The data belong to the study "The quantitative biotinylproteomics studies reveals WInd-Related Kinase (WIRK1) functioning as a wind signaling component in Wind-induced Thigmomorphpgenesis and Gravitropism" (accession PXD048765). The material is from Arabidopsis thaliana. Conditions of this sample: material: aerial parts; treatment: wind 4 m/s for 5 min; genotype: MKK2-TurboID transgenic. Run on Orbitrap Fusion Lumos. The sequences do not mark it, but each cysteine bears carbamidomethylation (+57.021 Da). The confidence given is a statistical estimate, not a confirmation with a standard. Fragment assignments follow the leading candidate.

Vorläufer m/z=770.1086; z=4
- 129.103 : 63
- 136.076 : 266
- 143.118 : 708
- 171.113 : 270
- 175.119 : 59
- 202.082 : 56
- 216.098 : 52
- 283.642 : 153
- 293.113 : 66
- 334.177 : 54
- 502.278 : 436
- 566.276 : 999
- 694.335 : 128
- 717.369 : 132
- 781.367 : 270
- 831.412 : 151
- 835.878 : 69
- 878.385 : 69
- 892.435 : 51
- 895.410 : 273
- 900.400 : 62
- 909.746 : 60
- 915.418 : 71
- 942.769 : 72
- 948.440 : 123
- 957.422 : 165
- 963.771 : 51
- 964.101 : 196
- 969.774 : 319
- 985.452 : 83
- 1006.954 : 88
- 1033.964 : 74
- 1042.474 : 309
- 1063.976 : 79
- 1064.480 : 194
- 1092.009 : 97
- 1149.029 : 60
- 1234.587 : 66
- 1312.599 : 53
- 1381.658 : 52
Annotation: nothing assigned
Best match: unidentified